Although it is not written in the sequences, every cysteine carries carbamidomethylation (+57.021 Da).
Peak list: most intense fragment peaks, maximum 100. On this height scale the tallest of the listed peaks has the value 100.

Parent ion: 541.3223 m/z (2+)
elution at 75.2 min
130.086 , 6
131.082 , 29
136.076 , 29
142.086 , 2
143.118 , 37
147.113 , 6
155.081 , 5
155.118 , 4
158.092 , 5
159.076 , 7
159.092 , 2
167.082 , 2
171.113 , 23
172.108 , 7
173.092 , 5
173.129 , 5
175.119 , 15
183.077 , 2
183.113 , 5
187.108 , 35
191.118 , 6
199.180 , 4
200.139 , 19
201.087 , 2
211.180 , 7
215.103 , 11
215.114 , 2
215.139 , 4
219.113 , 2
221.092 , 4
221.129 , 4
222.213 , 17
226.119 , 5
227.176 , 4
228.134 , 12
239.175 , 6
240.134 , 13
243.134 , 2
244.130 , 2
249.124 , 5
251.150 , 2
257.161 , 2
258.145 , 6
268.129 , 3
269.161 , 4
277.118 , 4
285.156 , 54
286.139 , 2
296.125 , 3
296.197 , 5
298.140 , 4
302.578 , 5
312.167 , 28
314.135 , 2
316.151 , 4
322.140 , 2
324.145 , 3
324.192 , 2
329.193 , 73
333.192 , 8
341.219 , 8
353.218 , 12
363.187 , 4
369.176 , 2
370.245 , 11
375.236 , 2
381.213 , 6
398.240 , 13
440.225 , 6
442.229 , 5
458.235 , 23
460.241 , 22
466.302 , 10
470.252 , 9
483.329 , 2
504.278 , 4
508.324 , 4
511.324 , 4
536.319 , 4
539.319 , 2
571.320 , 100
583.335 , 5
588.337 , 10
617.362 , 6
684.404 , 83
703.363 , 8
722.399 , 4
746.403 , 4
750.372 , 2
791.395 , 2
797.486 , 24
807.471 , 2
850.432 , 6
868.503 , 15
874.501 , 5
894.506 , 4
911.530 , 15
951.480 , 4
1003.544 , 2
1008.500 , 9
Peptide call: GLNLIIEPGR
How sure: 99%
Molecular formula: C48H84N14O14
Monoisotopic mass: 1080.6291 Da
Matched intensity: 57%
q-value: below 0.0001
Protein match: diaminopimelate decarboxylase (KK1_010118, A0A151TUY1)
Precursor neutral mass: 1080.630 Da
Peaks accounted for: y_5 (571.320) | y_6 (684.404) | y_3 (329.193) | b_3 (285.156) | a_2 (143.118) | y_3-NH3 (312.167) | y_7 (797.486) | b_2 (171.113) | y_4 (458.235) | int(LN-CO) (200.139) | y_1 (175.119) | y_8 (911.530) | b_4 (398.240) | int(LN) (228.134) | a_4 (370.245) | int(LNL) (341.219) | y_4-H2O (440.225) | b_4-NH3 (381.213) | int(PG) (155.081) | y_1-NH3 (158.092) | int(LI-CO) (199.180) | y_8-NH3 (894.506) | int(IE-CO) (215.139) | b_5 (511.324) | int(LI) (227.176) | b_3-NH3 (268.129) | y_2-NH3 (215.114) | int(IE) (243.134) | a_5 (483.329) | a_3 (257.161)

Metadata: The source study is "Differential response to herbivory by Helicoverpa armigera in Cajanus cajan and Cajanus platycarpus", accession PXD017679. Source organism: Cajanus cajan. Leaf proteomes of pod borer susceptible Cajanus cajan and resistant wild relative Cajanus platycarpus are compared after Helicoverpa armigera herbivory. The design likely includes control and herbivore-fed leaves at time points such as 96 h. Proteins were proteolysed with trypsin. The mass spectrometer was Q Exactive HF.